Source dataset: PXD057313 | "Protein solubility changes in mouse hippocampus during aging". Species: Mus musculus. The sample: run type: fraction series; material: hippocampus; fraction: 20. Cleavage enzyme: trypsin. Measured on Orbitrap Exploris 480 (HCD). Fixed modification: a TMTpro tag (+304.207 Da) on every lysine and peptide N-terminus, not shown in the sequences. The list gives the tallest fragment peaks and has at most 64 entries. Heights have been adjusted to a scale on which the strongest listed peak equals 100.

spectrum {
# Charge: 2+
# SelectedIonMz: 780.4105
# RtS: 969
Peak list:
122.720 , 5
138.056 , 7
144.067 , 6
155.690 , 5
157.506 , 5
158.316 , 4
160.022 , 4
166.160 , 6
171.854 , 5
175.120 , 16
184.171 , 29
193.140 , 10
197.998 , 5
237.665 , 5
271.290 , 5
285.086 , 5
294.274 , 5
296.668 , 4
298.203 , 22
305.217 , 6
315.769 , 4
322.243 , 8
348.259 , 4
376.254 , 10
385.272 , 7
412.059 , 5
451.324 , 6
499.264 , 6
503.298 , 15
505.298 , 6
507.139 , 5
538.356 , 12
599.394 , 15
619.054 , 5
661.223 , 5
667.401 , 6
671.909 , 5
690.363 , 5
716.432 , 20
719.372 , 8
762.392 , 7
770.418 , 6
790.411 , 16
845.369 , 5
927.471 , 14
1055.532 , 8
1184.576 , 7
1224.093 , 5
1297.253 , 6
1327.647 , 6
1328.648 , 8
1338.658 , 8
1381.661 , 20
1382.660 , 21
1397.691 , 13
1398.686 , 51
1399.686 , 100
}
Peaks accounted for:
175.120	y1
503.298	y4
719.372	y6
790.411	y7
927.471	y8
1055.532	y9
1184.576	y10
376.254	b1
505.298	b2
770.418	b4
348.259	a1
305.217	whole tag
Top hit: AEQHASELQSR, probability 99%
Mods: only the fixed ones; Molecular formula: C58[13C]7H107N19[15N]2O23; Mass error: +2.6 ppm; Explained intensity: 19%; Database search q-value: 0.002; Protein match: Laminin subunit alpha-1 (Lama1, P19137); Position in protein: 1878-1888; Taxon: Mus musculus; Order taken from the database: S6-E7, L8-S10